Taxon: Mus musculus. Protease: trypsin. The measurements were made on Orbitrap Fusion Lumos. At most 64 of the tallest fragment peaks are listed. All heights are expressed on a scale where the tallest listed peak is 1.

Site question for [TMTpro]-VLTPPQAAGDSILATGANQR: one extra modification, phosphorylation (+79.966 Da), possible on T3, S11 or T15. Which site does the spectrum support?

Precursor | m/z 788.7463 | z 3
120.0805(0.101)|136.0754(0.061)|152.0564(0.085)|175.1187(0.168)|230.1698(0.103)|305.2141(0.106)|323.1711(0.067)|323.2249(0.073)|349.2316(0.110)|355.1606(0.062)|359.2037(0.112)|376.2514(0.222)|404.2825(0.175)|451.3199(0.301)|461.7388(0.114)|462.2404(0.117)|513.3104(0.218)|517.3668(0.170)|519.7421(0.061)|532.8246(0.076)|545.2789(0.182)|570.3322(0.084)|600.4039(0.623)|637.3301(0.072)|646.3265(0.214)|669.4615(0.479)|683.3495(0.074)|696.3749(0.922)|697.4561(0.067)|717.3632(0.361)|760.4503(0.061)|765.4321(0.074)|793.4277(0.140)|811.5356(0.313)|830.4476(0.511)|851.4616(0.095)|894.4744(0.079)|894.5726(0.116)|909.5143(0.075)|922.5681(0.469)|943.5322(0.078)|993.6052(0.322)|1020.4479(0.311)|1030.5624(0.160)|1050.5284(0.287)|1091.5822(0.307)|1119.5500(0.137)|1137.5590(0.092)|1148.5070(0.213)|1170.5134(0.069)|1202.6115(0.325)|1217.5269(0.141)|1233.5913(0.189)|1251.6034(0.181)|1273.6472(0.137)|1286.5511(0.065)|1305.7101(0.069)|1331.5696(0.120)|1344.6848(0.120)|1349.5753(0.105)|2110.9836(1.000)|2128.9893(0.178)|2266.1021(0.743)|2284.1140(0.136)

Assigned site T3: [TMTpro]-VLT[Phospho]PPQAAGDSILATGANQR. A fit to y10 at 1030.5624, b7 at 1091.5822 and y12 at 1202.6115 is obtained with T3 and not with S11. The ion evidence from y7 at 717.3632, y8 at 830.4476 and y12 at 1202.6115 matches a modified T3 and not a modification on T15.

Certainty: almost certain
Peaks accounted for:
ion	m/z
y1	175.12
whole tag	305.21
int(PPQ)	323.17
b1	404.28
b2	517.37
y5	545.28
b3-H3PO4	600.40
y13++	637.33
y6	646.33
b4-H3PO4	697.46
y7	717.36
y8	830.45
b6-H3PO4	922.57
y9	943.53
b7-H3PO4	993.61
y10	1030.56
b7	1091.58
y12	1202.61
y13	1273.65
y14	1344.68